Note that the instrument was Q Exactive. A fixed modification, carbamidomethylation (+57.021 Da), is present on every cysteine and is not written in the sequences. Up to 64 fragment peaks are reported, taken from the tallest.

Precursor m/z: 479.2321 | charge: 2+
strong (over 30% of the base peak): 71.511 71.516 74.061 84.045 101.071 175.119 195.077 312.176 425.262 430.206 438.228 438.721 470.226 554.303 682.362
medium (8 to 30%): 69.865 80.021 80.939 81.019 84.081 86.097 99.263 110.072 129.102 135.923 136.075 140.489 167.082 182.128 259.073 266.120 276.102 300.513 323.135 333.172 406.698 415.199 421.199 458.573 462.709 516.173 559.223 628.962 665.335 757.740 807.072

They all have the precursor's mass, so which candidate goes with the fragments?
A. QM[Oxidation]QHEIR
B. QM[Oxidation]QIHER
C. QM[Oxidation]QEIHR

The answer is QM[Oxidation]QEIHR, option C.

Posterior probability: 99%
What each peak is: 470.226 precursor-H2O++; 175.119 y1; 312.176 y2; 682.362 y5; 554.303 y4; 101.071 a1; 425.262 y3; 84.045 immonium E-H2O; 110.072 immonium H; 665.335 y5-NH3; 259.073 b2-NH3; 333.172 y5-NH3++; 276.102 b2; 415.199 y6++; 86.097 immonium L/I; 516.173 b4-NH3